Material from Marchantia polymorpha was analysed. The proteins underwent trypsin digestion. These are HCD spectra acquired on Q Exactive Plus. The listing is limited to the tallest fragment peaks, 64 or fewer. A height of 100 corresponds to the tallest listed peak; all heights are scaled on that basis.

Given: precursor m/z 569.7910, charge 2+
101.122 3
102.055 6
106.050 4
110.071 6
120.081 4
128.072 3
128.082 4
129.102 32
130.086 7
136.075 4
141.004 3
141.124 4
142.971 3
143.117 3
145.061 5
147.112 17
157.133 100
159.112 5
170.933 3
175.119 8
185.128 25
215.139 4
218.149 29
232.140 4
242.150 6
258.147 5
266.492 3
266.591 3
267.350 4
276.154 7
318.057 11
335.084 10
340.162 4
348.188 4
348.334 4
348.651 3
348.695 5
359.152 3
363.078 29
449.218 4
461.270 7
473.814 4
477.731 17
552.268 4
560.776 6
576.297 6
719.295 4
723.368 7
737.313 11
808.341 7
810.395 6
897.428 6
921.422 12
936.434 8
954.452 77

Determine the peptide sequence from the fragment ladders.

The precursor at m/z 569.7910, charge 2+, has a neutral mass of 1137.567 Da.

Reading from the C-terminal end, the y series starts at water plus a proton (19.018):
y1 147.112: +128.094 = K
y2 218.149: +71.037 = A
y4 461.270: +243.121 = a gap (could be D + K, or R + S, in either order)
y5 576.297: +115.027 = D
y6 723.368: +147.071 = F
y7 810.395: +87.027 = S
y8 897.428: +87.033 = S
y9 954.452: +57.024 = G
The last y ion falls 184.12 short of MH+, which corresponds to a gap (could be A + L/I, in either order)

b series read N-terminus first; origin at a proton (1.007):
b2 185.128: +184.121 = a gap (could be A + L/I, in either order)
b3 242.150: +57.022 = G
b? 921.422: +679.272 = a gap of unknown composition
The whole peptide (MH+ - H2O) lies 199.14 above the last b ion, matching a gap (could be A + K, in either order)

Result: [184.121 Da]GSSFD[243.121 Da]AK, incomplete where a mass is shown.

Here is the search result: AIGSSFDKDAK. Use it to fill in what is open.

184.121 Da is AI, whose residues add up to 184.121.
243.121 Da is KD, whose residues add up to 243.122.
The peptide's calculated mass is 1137.567 Da.

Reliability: 99%
Fragment ions: imm. F = 120.081 | y1-H2O = 129.102 | y1-NH3 = 130.086 | GS internal = 145.061 | y1 = 147.112 | a2 = 157.133 | b2 = 185.128 | y2 = 218.149 | b3 = 242.150 | y8 2+ = 449.218 | y4 = 461.270 | y9 2+ = 477.731 | y5 = 576.297 | y6 = 723.368 | y7 = 810.395 | y8 = 897.428 | b9 = 921.422 | y9-H2O = 936.434 | y9 = 954.452